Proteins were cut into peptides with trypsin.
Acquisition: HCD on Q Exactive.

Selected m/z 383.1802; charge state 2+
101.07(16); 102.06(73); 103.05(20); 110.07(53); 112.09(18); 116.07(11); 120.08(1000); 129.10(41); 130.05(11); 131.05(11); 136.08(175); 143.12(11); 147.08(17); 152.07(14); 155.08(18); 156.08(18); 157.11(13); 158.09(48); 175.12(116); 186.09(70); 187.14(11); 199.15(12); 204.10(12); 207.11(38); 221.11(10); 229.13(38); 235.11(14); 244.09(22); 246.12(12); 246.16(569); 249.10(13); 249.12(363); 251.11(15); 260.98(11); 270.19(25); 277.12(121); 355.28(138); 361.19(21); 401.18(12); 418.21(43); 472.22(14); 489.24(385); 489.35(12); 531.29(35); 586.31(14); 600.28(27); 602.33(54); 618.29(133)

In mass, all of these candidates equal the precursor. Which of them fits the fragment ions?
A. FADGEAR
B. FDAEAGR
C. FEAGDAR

Result: C, FEAGDAR.

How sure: 0.99
Fragment ions:
175.12  y1
246.16  y2
361.19  y3
418.21  y4
489.24  y5
618.29  y6
277.12  b2
157.11  y1-H2O
158.09  y1-NH3
229.13  y2-NH3
401.18  y4-NH3
472.22  y5-NH3
600.28  y6-H2O
249.12  a2
244.09  int. AGD
102.06  imm. E
112.09  imm. R-NH3
120.08  imm. F